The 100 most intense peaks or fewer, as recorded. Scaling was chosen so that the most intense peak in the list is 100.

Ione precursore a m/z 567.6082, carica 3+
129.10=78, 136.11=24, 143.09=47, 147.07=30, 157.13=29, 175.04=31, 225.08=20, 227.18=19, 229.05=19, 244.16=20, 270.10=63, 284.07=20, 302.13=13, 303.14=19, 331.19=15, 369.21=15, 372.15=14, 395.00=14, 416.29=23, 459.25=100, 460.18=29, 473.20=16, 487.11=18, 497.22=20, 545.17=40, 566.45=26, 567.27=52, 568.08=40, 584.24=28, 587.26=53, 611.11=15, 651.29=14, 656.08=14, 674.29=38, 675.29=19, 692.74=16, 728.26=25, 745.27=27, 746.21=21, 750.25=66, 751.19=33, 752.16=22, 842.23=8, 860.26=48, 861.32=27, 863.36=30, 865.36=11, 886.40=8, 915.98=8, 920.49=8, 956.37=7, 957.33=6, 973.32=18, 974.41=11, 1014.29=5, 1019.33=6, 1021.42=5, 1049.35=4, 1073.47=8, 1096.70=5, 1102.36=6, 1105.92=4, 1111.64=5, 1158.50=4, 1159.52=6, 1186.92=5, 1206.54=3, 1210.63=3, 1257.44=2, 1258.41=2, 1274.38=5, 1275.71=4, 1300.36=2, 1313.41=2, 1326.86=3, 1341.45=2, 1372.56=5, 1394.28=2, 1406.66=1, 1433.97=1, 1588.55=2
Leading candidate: AVAGQDGEIDAEELQR
Confidence in the match: 0.98
Mods: none
Molecular formula: C69H113N21O29
Monoisotopic mass: 1699.8013 Da
Precursor error: +0.9 ppm
Observed mass: 1699.803 Da
Annotated peaks: 860.26 -> y7 | 143.09 -> a2 | 545.17 -> y4 | 674.29 -> y5 | 175.04 -> y1 | 157.13 -> y1-H2O | 745.27 -> y6 | 861.32 -> y7+i | 728.26 -> b8 | 416.29 -> y3 | 225.08 -> b3-NH3 | 303.14 -> y2 | 675.29 -> y5+i | 487.11 -> y8^2 | 973.32 -> y8 | 692.74 -> y12-H2O^2 | 974.41 -> y8+i | 956.37 -> b10 | 1102.36 -> y9 | 1159.52 -> y10 | 1274.38 -> y11

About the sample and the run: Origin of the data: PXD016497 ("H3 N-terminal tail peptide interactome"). The sample under study is from Xenopus laevis. Recorded for this sample: material: egg extract; extract: biotinylated H3.3 N-terminal tail peptide pull-down, streptavidin beads. Digestion of the proteins employed trypsin. Fragmentation by HCD; spectra measured on Orbitrap Fusion. Expect fragment mass errors of up to 0.5 m/z.